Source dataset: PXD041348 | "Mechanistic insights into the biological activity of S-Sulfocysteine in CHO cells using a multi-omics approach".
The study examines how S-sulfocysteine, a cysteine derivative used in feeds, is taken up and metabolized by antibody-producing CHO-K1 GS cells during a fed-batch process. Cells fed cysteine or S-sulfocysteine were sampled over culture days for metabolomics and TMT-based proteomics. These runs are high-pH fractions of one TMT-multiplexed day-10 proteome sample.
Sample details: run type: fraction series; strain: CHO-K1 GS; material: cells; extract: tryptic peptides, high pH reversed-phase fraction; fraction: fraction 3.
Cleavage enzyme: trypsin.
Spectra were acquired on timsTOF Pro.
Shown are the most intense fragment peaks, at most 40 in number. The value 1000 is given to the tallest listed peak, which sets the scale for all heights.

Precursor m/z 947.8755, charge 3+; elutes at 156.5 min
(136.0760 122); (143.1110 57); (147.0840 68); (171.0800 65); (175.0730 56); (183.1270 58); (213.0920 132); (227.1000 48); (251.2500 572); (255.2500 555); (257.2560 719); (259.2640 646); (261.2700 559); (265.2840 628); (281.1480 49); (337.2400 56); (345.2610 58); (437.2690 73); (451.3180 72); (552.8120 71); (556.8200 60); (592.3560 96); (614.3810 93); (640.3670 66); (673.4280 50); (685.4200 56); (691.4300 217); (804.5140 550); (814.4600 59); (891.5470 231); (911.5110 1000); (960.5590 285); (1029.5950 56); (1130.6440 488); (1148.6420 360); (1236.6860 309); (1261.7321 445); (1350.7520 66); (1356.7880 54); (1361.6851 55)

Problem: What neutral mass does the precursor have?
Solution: Take the m/z, subtract 1.00728, multiply what remains by 3, and you get 2840.605 Da.

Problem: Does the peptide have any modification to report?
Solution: Reportable modification: yes; a TMTpro tag on the N-terminus and a TMTpro tag on K21.

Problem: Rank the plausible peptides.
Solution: {"[+304.2071]-SLSVLSSSTIIVNPDIPEAYK[+304.2071]": "99%"}

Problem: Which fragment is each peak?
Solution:
imm Y: 136.0760
int. PE: 227.1000
y1: 451.3180
b3: 592.3560
y2: 614.3810
y3: 685.4200
b4: 691.4300
b5: 804.5140
y4: 814.4600
b6: 891.5470
y5: 911.5110
b7-H2O: 960.5590
b9-H2O: 1148.6420
y8: 1236.6860
b10-H2O: 1261.7321

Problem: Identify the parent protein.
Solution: Replication protein A subunit (Rpa1, A0A8C2LNG9), residues 395 to 415 (shared; other genes: 1).